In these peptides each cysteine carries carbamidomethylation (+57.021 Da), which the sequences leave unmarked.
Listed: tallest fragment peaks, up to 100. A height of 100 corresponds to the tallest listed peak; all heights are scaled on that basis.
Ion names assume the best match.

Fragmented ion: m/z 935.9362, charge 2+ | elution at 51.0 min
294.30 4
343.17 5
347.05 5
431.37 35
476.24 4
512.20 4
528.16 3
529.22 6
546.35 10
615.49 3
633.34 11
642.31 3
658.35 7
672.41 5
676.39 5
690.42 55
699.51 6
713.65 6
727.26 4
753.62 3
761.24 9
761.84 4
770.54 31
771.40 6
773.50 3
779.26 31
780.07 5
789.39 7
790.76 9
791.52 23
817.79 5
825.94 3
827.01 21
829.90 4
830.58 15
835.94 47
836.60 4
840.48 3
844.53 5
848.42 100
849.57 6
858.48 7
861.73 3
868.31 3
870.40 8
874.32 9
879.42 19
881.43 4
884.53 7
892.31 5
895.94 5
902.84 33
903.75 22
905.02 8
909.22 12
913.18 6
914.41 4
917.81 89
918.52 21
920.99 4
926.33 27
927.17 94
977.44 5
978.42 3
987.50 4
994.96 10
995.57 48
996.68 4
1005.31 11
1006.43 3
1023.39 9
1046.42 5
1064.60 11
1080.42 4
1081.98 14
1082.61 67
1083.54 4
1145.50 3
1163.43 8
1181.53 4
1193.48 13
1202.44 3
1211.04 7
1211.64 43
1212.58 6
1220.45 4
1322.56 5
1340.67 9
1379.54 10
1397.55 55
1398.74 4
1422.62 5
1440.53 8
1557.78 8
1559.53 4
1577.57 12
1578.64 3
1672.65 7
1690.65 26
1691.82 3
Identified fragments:
m/z 294.30: y2
m/z 431.37: y3
m/z 546.35: y4
m/z 633.34: y5
m/z 690.42: y6
m/z 791.52: y7
m/z 848.42: y8
m/z 995.57: y9
m/z 1082.61: y10
m/z 1211.64: y11
m/z 1340.67: y12
m/z 1397.55: y13
m/z 699.51: y13^2
m/z 1557.78: y14
m/z 779.26: y14^2
m/z 835.94: y15^2
m/z 879.42: y16^2
m/z 789.39: b7
m/z 1023.39: b9
m/z 1080.42: b10
m/z 1181.53: b11
m/z 1440.53: b14
m/z 1577.57: b15
m/z 1690.65: b16
m/z 615.49: y5-18
m/z 672.41: y6-18
m/z 773.50: y7-18
m/z 830.58: y8-18
m/z 1064.60: y10-18
m/z 770.54: y14-18^2
m/z 827.01: y15-18^2
m/z 642.31: b6-18
m/z 858.48: b8-18
m/z 1422.62: b14-18
m/z 927.17: precursor-18^2
m/z 849.57: y8 M+1
m/z 996.68: y9 M+1
m/z 1083.54: y10 M+1
m/z 1212.58: y11 M+1
m/z 1398.74: y13 M+1
m/z 1578.64: b15 M+1
m/z 1691.82: b16 M+1
Call: LSLCGEESFGTGSDHIR(+6.02) (99%)
Modified residues: a heavy SILAC label on R17
Chemical formula: C71[13C]6H121N23O29S
Monoisotopic mass: 1869.8623 Da
Mass error: -2.4 ppm
Explained intensity: 63%
Bonds covered: 16 of 16
Residues the ladder does not order: none

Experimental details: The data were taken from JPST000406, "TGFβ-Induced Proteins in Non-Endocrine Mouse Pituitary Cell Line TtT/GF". Species: Mus musculus. The sample: strain: TtT/GF; material: cultured cells; silac mix: vehicle (light) and SB431542 TGFβ receptor I inhibitor (heavy); fraction: fraction 4. The sample was digested using trypsin. Acquisition instrument: LTQ Orbitrap. Fragment m/z values are accurate only to about 0.5.